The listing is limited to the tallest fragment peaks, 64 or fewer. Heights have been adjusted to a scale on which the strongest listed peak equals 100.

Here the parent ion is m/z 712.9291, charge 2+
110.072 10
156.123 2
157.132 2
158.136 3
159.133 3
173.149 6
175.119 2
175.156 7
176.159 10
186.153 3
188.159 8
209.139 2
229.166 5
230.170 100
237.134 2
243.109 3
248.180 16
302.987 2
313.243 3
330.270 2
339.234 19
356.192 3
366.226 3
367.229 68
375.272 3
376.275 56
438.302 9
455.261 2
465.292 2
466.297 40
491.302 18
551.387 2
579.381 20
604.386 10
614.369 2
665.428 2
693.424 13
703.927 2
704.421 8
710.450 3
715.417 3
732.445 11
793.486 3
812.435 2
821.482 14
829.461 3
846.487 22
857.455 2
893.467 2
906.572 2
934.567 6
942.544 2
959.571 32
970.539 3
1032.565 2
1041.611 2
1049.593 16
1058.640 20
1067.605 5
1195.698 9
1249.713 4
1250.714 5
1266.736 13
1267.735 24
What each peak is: 376.275 = y1; 491.302 = y2; 604.386 = y3; 732.445 = y4; 846.487 = y5; 959.571 = y6; 1058.640 = y7; 367.229 = b1; 466.297 = b2; 579.381 = b3; 693.424 = b4; 821.482 = b5; 934.567 = b6; 1049.593 = b7; 715.417 = y4-NH3; 829.461 = y5-NH3; 942.544 = y6-NH3; 1041.611 = y7-NH3; 1032.565 = b7-NH3; 339.234 = a1; 438.302 = a2; 551.387 = a3; 665.428 = a4; 793.486 = a5; 906.572 = a6; 703.927 = prec-H2O++; 704.421 = prec-NH3++; 243.109 = int NQ; 356.192 = int LNQ; 455.261 = int VLNQ; 110.072 = imm. H; 230.170 = intact tag
Candidate: (tmt)-HVLNQIDK(tmt) - near certain
Elemental formula: C58[13C]8H111N15[15N]2O17 | Monoisotopic mass: 1423.8553 Da | Mass error: -8.2 ppm | Protein's organism: Equus caballus | Stretches of unproven order: none

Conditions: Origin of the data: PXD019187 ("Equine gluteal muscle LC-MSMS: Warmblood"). Material from Equus caballus was analysed. Enzymatic digestion was performed using trypsin. Source instrument: Q Exactive HF.